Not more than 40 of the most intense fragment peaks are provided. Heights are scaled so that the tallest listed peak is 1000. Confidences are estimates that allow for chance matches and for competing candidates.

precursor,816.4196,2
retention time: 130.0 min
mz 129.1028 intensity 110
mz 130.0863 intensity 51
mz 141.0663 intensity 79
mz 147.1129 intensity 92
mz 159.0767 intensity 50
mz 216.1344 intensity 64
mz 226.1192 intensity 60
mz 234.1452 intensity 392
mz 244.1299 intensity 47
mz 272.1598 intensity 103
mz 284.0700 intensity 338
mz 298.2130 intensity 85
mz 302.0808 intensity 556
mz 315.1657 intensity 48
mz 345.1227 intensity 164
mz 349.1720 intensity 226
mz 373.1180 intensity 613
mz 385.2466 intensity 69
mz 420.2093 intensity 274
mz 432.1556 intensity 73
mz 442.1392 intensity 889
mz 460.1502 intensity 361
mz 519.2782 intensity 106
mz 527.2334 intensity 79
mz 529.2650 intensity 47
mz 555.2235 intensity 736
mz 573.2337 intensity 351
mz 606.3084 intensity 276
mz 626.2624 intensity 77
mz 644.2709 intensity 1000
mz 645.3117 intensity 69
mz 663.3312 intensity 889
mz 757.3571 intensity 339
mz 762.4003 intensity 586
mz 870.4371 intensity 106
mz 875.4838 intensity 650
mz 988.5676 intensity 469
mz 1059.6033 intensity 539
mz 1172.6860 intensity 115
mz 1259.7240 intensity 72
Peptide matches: {"C(pyrocam)SAASLAILVGSVADSK": "70%", "another sequence or form": "30%"}
Neutral mass: 1630.825 Da
Assignments: y1 (147.1129); y2 (234.1452); y3 (349.1720); y4 (420.2093); y5 (519.2782); y6 (606.3084); y7 (663.3312); y8 (762.4003); y9 (875.4838); y10 (988.5676); y11 (1059.6033); y12 (1172.6860); y13 (1259.7240); b3 (302.0808); b4 (373.1180); b5 (460.1502); b6 (573.2337); b7 (644.2709); b8 (757.3571); b9 (870.4371); y1-H2O (129.1028); y1-NH3 (130.0863); y2-H2O (216.1344); b3-H2O (284.0700); b5-H2O (442.1392); b6-H2O (555.2235); b7-H2O (626.2624); a4 (345.1227); a5 (432.1556); internal SA-H2O (141.0663); internal SA (159.0767); internal VGS-H2O (226.1192); internal VGS (244.1299); internal ASL (272.1598); internal LAI (298.2130); internal GSVA (315.1657); internal SLAI (385.2466)

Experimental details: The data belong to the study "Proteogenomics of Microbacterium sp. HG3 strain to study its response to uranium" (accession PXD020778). Organism(s): Microbacterium sp. Conditions of this sample: strain: HG3. The peptides come from proteins digested with trypsin. Spectrometer: Q Exactive HF.